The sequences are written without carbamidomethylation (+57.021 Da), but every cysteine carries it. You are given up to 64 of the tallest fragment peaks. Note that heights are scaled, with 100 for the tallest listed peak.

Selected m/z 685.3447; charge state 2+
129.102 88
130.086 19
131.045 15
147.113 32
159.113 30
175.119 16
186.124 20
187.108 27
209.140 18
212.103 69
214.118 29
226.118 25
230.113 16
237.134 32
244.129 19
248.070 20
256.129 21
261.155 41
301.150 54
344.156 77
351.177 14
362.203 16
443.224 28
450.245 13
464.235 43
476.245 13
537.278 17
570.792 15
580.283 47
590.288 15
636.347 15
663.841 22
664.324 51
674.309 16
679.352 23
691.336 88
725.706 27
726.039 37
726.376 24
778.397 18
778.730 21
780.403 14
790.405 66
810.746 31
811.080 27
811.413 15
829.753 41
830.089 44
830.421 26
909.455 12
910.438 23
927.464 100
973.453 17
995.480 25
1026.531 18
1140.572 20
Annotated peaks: y1 +K (147.113), y2 +N (261.155), y3 +T (362.203), y4 +N (476.245), y5 +N (590.288), y6 +T (691.336), y7 +V (790.405), y8 +H (927.464), y8++ (464.235), y9 +V (1026.531), y10 +N (1140.572), y10++ (570.792), b1 +[+43.0058]-S (131.045), b2 +V (230.113), b3 +N (344.156), b4 +V (443.224), b5 +H (580.283), b6 +V (679.352), b7 +T (780.403), y1-H2O (129.102), y1-NH3 (130.086), y2-NH3 (244.129), y6-NH3 (674.309), y8-H2O (909.455), y8-NH3 (910.438), b2-H2O (212.103), int(VN-CO) (186.124), int(VH-CO) (209.140), int(VN) (214.118), int(VH) (237.134), int(NVH) (351.177), int(VNVH) (450.245)
Peptide: [+43.0058]-SVNVHVTNNTNK
Confidence in the match: 0.99
Formula: C55H92N20O21
Error: +0.2 ppm
Backbone bonds with an ion: 11 of 11
Measured neutral mass: 1368.675 Da
Residues whose order the peaks leave open: none

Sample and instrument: organism=Homo sapiens. The sample: clinical group: histologically normal; time: adult; material: natural killer cells; extract: basic reversed-phase peptide fractionation; method: basic reversed-phase fractionation, LTQ Orbitrap Elite; fraction: 17. Peptides were fragmented with HCD.